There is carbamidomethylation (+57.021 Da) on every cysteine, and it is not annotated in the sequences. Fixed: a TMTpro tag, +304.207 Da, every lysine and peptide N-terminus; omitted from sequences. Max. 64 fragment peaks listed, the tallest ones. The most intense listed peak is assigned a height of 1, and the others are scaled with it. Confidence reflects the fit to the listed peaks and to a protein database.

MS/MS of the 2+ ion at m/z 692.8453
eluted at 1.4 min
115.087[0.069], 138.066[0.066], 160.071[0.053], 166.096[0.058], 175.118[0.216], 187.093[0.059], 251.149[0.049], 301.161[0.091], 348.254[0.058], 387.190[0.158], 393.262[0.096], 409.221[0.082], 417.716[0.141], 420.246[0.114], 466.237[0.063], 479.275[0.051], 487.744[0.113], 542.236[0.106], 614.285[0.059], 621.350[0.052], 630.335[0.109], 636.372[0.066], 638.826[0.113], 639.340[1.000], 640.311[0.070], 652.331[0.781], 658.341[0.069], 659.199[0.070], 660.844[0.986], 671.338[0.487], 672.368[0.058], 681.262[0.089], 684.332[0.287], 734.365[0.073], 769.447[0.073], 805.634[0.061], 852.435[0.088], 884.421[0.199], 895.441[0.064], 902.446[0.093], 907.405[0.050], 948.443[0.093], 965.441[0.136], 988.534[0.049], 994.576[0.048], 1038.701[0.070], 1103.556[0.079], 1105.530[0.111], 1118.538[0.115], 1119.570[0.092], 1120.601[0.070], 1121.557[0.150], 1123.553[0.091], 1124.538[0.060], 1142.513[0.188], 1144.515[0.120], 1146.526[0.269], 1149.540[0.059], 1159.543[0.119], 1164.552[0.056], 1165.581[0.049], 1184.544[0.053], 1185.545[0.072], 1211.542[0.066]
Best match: unknown
Measured neutral mass: 1383.676 Da

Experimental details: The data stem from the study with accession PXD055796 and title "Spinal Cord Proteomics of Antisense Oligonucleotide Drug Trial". The analysed material came from Homo sapiens. Post-mortem spinal cord tissue from C9orf72 ALS patients treated with the antisense oligonucleotide BIIB078, untreated C9orf72 ALS cases and controls was profiled by global proteomics to assess target engagement and proteome changes. Samples were TMT-multiplexed in two batches, each fractionated offline by high-pH reversed-phase chromatography. Recorded for this sample: run type: fraction series; material: spinal cord tissue; extract: high-pH reversed-phase peptide fraction; fraction: 57. Peptides were generated by digestion with trypsin. Recorded with HCD fragmentation (instrument: Orbitrap Astral).